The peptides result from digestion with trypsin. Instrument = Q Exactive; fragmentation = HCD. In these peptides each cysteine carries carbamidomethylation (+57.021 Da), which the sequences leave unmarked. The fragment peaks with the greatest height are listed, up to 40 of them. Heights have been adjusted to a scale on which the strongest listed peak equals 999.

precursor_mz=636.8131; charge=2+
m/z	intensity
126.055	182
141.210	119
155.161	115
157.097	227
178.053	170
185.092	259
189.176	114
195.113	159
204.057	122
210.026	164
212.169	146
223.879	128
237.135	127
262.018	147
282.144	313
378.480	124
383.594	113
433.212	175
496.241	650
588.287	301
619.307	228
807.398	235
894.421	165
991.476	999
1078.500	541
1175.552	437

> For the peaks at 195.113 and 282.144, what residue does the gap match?
Measured gap 87.031 versus residue mass 87.032: a match to serine (S).

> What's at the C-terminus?
The residue is arginine (R).

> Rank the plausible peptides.
PPSPSSTSVGSGGR
Assignment confidence: 99%

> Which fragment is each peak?
  157.097 internal-VG
  185.092 internal-PS
  195.113 b2
  282.144 b3
  433.212 y5
  496.241 y11(2+)
  588.287 y13(2+)
  619.307 y7
  807.398 y9
  894.421 y10
  991.476 y11
  1078.500 y12
  1175.552 y13

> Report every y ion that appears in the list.
y5, y7, y9, y10, y11, y12 and y13.

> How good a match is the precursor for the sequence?
Calculated m/z 636.8126 implies an error of +0.8 ppm.

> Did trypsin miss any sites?
No missed cleavages.

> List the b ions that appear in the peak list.
b2 and b3.